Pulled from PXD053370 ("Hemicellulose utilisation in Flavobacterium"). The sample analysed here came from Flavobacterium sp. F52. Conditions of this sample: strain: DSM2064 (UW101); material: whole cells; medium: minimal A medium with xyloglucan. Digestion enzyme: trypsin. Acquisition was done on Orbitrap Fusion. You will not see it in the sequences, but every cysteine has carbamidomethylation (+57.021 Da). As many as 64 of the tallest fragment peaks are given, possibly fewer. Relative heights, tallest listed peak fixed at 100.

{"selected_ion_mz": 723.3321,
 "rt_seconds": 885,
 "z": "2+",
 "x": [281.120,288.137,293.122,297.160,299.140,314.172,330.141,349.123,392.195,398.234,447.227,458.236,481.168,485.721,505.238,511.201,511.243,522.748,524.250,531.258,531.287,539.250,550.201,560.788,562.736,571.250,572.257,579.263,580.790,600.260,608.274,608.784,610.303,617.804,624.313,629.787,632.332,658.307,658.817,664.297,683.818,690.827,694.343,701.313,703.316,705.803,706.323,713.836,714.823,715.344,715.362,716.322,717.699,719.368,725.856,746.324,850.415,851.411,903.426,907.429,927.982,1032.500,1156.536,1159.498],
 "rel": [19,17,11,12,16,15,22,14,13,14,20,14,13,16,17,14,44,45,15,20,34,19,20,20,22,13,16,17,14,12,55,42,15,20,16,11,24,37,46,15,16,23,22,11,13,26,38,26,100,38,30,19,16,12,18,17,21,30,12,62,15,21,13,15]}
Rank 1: MVGNHGMSTEINR (near certain, 99%)
Modifications: none
Molecular formula: C57H96N20O20S2
Calculated mass: 1444.6551 Da
Error: -3.8 ppm
Intensity explained: 27%
Neutral mass: 1444.650 Da
Stretches of unproven order: M1-V2, E10-I11, N12-R13
Peaks accounted for:
ion	m/z
b3	288.137
y9++	522.748
y4	531.287
y10-NH3++	571.250
b11++	579.263
y11++	608.274
y5	632.332
parent-NH3++	714.823
y6	719.368
y7	850.415
y8	907.429